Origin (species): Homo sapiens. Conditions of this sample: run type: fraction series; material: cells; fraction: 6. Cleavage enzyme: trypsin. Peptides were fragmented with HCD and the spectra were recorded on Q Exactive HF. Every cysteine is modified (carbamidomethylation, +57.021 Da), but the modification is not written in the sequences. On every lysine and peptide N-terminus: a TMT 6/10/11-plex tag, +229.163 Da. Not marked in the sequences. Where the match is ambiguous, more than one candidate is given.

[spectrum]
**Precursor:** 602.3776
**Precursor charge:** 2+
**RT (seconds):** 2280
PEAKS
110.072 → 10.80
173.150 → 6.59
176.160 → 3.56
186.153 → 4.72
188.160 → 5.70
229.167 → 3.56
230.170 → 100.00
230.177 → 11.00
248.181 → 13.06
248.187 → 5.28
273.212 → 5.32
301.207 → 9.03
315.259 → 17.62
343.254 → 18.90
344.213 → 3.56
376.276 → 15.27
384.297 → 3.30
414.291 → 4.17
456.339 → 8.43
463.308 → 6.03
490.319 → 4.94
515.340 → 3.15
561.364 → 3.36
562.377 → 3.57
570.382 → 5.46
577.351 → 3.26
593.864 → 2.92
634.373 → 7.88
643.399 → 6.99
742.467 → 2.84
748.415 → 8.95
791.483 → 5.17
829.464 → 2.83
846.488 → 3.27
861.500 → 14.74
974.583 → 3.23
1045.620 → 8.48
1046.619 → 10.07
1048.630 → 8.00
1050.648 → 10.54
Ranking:
1) ILNGSNK (0.99)
Mass error: +1.5 ppm | Species: Homo sapiens | Neutral mass: 1202.741 Da | Stretches of unproven order: none
Peaks accounted for: 230.170 [cleaved tag] | 315.259 [a1] | 343.254 [b1] | 376.276 [y1] | 456.339 [b2] | 490.319 [y2] | 570.382 [b3] | 577.351 [y3] | 593.864 [precursor-NH3++] | 634.373 [y4] | 748.415 [y5] | 861.500 [y6]